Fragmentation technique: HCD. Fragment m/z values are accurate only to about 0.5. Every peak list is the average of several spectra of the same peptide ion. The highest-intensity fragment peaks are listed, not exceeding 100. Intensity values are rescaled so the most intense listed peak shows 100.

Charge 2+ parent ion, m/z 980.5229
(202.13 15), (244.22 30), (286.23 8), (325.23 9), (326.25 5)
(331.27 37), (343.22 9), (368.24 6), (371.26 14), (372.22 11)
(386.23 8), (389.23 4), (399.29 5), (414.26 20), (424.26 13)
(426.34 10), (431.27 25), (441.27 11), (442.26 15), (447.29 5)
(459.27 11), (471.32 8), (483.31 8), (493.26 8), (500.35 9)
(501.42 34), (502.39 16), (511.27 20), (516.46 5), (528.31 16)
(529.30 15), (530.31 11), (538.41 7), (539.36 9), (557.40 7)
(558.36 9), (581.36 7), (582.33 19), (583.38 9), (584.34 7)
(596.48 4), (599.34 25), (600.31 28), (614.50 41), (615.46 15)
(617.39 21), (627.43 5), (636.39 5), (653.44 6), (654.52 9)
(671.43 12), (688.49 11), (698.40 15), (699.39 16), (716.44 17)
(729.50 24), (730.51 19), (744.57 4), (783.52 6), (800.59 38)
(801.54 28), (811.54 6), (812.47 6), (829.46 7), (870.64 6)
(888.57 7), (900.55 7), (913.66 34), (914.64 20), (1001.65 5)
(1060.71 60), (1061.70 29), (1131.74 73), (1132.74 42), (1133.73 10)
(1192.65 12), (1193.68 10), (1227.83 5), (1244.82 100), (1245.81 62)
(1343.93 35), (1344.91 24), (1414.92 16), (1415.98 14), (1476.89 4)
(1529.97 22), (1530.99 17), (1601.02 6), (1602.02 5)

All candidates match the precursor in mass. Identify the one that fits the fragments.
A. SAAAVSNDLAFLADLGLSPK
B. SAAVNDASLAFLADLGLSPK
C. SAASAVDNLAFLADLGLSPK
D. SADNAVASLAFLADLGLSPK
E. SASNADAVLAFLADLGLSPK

Option: E; peptide: SASNADAVLAFLADLGLSPK. Matched b and y ions by option: 14 for A, 15 for B, 14 for C, 16 for D and 20 for E.

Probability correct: 99%
Identified fragments: {"244.22": "y2+", "331.27": "y3+", "343.22": "b4-NH3+", "414.26": "b5-NH3+", "426.34": "y4-H2O+", "431.27": "b5+", "483.31": "y5-H2O+", "501.42": "y5+", "528.31": "b6-H2O+", "557.40": "y11-H2O++", "596.48": "y6-H2O+", "599.34": "b7-H2O+", "600.31": "b7-NH3+", "614.50": "y6+", "615.46": "y6+ M+1", "617.39": "b7+", "688.49": "a8+", "698.40": "b8-H2O+", "699.39": "b8-NH3+", "716.44": "b8+", "729.50": "y7+", "783.52": "y8-NH3+", "800.59": "y8+", "811.54": "b9-H2O+", "829.46": "b9+", "900.55": "b10+", "913.66": "y9+", "914.64": "y9+ M+1", "1060.71": "y10+", "1061.70": "y10+ M+1", "1131.74": "y11+", "1132.74": "y11+ M+1", "1227.83": "y12-NH3+", "1244.82": "y12+", "1245.81": "y12+ M+1", "1343.93": "y13+", "1344.91": "y13+ M+1", "1414.92": "y14+", "1415.98": "y14+ M+1", "1529.97": "y15+", "1530.99": "y15+ M+1", "1601.02": "y16+"}